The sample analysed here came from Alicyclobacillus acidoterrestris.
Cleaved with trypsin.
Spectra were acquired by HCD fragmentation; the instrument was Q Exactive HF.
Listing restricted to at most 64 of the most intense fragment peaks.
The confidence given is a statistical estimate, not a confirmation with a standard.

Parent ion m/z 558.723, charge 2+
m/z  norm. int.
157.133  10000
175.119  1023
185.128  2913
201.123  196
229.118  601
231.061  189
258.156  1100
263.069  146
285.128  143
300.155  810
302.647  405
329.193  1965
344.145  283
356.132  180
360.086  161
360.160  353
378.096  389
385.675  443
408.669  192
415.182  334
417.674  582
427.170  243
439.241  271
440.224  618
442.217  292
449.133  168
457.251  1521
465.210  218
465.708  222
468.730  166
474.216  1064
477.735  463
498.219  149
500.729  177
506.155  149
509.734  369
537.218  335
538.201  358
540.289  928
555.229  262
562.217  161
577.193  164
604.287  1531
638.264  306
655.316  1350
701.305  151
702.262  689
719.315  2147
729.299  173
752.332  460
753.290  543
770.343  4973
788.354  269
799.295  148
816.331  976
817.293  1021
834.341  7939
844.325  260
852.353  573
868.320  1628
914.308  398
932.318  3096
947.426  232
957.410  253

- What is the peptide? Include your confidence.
  ALDDM[Oxidation]QAT[Phospho]R
Estimated confidence: 0.99

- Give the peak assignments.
  - 157.13: a2
- 175.12: y1
- 185.13: b2
- 201.12: int(LD-CO)
- 229.12: int(LD)
- 231.06: int(DD)
- 258.16: y2-H3PO4
- 263.07: int(DM[Oxidation])
- 300.16: b3
- 302.65: y5-H3PO4^2
- 329.19: y3-H3PO4
- 344.15: int(LDD)
- 356.13: y2
- 360.16: y6-H3PO4^2
- 378.10: int(DDM[Oxidation])
- 415.18: b4
- 417.67: y7-H3PO4^2
- 427.17: y3
- 457.25: y4-H3PO4
- 474.22: y8-H3PO4^2
- 498.22: b5-CH4SO
- 506.16: int(DDM[Oxidation]Q)
- 509.73: parent-H3PO4^2
- 537.22: y4-H2O
- 538.20: y4-NH3
- 555.23: y4
- 562.22: b5
- 604.29: y5-H3PO4
- 638.26: y5-CH4SO
- 702.26: y5
- 719.32: y6-H3PO4
- 753.29: y6-CH4SO
- 817.29: y6
- 834.34: y7-H3PO4
- 868.32: y7-CH4SO
- 914.31: y7-H2O
- 932.32: y7
- 947.43: y8-H3PO4

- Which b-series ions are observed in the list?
  b2, b3, b4 and b5.

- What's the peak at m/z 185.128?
  The peak at m/z 185.128 is the ion b2, which here means the first 2 residues (AL), charge 1+.

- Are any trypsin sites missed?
  None were missed.

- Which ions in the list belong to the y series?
  y1, y2, y3, y4, y5, y6 and y7.